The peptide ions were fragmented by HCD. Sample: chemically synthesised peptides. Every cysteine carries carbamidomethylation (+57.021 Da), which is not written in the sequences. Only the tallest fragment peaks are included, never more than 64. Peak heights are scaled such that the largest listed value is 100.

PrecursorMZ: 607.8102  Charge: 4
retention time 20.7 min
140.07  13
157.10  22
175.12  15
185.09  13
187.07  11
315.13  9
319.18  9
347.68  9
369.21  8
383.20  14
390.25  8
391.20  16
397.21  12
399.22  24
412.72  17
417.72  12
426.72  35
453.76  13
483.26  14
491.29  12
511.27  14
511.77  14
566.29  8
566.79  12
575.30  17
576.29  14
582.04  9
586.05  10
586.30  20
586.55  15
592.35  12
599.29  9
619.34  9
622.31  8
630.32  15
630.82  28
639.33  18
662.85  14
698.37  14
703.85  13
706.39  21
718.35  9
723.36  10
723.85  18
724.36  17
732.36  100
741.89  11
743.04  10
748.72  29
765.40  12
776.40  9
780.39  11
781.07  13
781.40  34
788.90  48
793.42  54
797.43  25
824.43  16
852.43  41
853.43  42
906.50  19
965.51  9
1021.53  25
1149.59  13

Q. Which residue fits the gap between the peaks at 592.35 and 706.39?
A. The gap equals 114.04 and corresponds to asparagine (N), which has a residue mass of 114.04.

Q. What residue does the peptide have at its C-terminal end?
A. Arginine [R].

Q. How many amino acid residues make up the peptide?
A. 23 amino acid residues.

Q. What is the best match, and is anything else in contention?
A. SPGRPTQGALGEQQDLSNTTSKR - 99%

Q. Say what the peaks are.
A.
  175.12 y1+
  390.25 y3+
  491.29 y4+
  592.35 y5+
  706.39 y6+
  793.42 y7+
  397.21 y7++
  906.50 y8+
  453.76 y8++
  1021.53 y9+
  511.27 y9++
  1149.59 y10+
  575.30 y10++
  639.33 y11++
  703.85 y12++
  732.36 y13++
  788.90 y14++
  824.43 y15++
  748.72 y21+++
  781.07 y22+++
  586.05 y22++++
  185.09 b2+
  724.36 b7+
  781.40 b8+
  391.20 b8++
  852.43 b9+
  426.72 b9++
  965.51 b10+
  483.26 b10++
  511.77 b11++
  576.29 b12++
  776.40 y7-NH3+
  566.29 y10-H2O++
  566.79 y10-NH3++
  630.32 y11-H2O++
  630.82 y11-NH3++
  723.36 y13-H2O++
  723.85 y13-NH3++
  780.39 y14-NH3++
  417.72 b9-H2O++
  157.10 a2+
  187.07 internal-GE
  315.13 internal-GEQ
  586.30 y22++++ isotope
  586.55 y22++++ 2nd isotope
  853.43 b9+ isotope